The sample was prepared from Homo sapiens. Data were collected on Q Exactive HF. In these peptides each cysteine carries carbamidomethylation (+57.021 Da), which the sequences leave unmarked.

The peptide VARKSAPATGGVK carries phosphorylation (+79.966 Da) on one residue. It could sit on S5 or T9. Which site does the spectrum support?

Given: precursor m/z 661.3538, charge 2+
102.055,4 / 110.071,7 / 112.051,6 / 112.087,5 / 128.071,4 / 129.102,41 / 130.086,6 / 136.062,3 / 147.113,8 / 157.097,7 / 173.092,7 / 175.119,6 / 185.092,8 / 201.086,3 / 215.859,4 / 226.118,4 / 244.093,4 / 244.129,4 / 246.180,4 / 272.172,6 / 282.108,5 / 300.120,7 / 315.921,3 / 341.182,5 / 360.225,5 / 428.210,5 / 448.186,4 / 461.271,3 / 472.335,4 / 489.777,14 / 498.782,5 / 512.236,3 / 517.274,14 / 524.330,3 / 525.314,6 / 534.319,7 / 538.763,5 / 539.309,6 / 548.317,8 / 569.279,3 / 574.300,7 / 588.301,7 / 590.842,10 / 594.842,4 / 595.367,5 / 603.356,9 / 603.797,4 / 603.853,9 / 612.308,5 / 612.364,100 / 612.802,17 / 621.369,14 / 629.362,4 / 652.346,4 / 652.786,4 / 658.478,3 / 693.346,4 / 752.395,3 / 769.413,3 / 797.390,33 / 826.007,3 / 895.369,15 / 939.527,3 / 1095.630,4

Looking at y7 at 629.362 and b6 at 693.346, the match is with S5, not with T9. Modification site S5, peptide VARKS(+79.97)APATGGVK.

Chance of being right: 99%
Peak assignments: precursor-H3PO4^2+ = 612.364, y1-H2O = 129.102, b11-H3PO4^2+ = 489.777, y1 = 147.113, b12^2+ = 588.301, b12-H3PO4^2+ = 539.309, y1-NH3 = 130.086, b11^2+ = 538.763, internal APAT = 341.182, R-NH3 immonium = 112.087, y4 = 360.225, b6-H3PO4 = 595.367, precursor-H2O^2+ = 652.346, b6 = 693.346, y2 = 246.180, y7 = 629.362, b5-H3PO4 = 524.330, y5 = 461.271, y9-H3PO4 = 769.413